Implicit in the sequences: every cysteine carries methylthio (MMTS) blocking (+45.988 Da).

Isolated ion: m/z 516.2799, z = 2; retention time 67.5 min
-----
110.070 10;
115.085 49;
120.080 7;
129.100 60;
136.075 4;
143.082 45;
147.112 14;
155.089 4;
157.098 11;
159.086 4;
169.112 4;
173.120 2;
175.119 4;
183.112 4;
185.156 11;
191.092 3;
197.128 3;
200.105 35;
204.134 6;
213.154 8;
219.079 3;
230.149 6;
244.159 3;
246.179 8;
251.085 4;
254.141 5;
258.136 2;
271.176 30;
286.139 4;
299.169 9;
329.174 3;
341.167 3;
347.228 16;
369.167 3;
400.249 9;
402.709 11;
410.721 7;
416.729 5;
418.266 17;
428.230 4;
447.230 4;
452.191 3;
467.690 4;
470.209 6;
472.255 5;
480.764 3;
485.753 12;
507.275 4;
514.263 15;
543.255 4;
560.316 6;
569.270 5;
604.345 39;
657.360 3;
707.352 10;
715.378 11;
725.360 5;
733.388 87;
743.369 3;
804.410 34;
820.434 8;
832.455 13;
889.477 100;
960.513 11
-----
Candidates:
  AAGVEWATVK [99%]
PTMs: none; Formula: C47H74N12O14; Bonds covered: 9 of 9; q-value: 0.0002; Order not fixed by the main ion series: none
Peak assignments: 147.112 -> y1 | 246.179 -> y2 | 347.228 -> y3 | 418.266 -> y4 | 604.345 -> y5 | 733.388 -> y6 | 832.455 -> y7 | 416.729 -> y7^2 | 889.477 -> y8 | 960.513 -> y9 | 480.764 -> y9^2 | 143.082 -> b2 | 200.105 -> b3 | 299.169 -> b4 | 129.100 -> y1-H2O | 400.249 -> y4-H2O | 715.378 -> y6-H2O | 472.255 -> y9-NH3^2 | 115.085 -> a2 | 271.176 -> a4 | 507.275 -> p-H2O^2 | 157.098 -> internal GV | 286.139 -> internal GVE

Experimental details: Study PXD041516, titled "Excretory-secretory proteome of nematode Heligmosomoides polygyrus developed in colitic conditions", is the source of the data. Organism(s): Heligmosomoides polygyrus bakeri. Digest: trypsin. Run on LTQ Orbitrap Elite.